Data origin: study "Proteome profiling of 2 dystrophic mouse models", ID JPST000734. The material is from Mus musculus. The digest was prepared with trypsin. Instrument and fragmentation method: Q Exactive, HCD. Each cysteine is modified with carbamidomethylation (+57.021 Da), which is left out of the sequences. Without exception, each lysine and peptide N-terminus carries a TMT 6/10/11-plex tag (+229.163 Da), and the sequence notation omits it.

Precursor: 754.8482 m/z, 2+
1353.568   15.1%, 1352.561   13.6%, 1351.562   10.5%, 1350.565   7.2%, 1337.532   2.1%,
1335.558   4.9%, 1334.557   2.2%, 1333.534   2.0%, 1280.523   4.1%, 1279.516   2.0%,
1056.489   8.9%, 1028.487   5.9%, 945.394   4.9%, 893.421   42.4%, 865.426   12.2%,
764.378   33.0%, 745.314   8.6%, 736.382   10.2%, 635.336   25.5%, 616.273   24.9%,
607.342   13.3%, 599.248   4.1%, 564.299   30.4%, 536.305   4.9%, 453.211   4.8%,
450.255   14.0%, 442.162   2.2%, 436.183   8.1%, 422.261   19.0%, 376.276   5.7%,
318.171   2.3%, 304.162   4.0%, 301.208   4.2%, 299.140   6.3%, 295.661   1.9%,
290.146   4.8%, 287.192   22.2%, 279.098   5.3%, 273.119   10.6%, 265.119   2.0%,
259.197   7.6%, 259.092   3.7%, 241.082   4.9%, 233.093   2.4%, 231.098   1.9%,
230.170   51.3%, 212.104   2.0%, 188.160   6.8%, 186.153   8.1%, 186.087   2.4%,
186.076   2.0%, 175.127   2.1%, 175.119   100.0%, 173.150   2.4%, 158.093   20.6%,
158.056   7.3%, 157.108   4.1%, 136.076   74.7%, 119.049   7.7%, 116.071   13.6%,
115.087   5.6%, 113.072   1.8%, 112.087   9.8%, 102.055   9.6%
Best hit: GYNAQ[Deamidated]EYYDR (confidence 99%)
Mods: deamidation on Q5
Molecular formula: C64[13C]4H94N15[15N]O23
Calculated mass: 1507.6782 Da
Error: +2.4 ppm
Explained intensity: 80%
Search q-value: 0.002
Neutral mass: 1507.682 Da
Fragment ions:
175.119  y(1)
290.146  y(2)
453.211  y(3)
616.273  y(4)
745.314  y(5)
945.394  y(7)
287.192  b(1)
450.255  b(2)
564.299  b(3)
635.336  b(4)
764.378  b(5)
893.421  b(6)
1056.489  b(7)
157.108  y(1)-H2O
158.093  y(1)-NH3
273.119  y(2)-NH3
436.183  y(3)-NH3
599.248  y(4)-NH3
259.197  a(1)
422.261  a(2)
536.305  a(3)
607.342  a(4)
736.382  a(5)
865.426  a(6)
1028.487  a(7)
186.087  int(NA)
231.098  int(Q[Deamidated]E-CO)
241.082  int(Q[Deamidated]E-H2O)
259.092  int(Q[Deamidated]E)
279.098  int(YD)
442.162  int(YYD)
102.055  immonium E
112.087  immonium R-NH3
136.076  immonium Y
230.170  whole tag